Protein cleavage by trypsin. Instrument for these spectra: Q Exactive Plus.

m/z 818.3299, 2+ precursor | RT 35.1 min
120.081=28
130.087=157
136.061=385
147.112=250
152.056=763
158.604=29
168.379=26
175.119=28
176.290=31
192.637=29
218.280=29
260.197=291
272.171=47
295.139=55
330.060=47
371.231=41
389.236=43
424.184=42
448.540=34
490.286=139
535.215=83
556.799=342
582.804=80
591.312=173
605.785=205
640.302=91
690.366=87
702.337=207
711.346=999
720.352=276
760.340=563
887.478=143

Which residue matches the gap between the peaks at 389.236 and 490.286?
Gap: 101.050 | Match: threonine (T) | Residue mass: 101.048

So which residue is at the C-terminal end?
Lysine [K].

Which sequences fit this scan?
EES(ph)PQS(ph)KAETELK
Confidence: very strong

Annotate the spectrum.
| m/z | ion |
|---|---|
| 130.087 | y1-NH3 |
| 147.112 | y1 |
| 260.197 | y2 |
| 371.231 | y3-H2O |
| 389.236 | y3 |
| 490.286 | y4 |
| 556.799 | y10-H3PO4^2+ |
| 605.785 | y10^2+ |
| 640.302 | y11-H3PO4^2+ |
| 690.366 | y6 |
| 887.478 | y8-H3PO4 |

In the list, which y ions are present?
y1, y2, y3, y4, y6 and y10.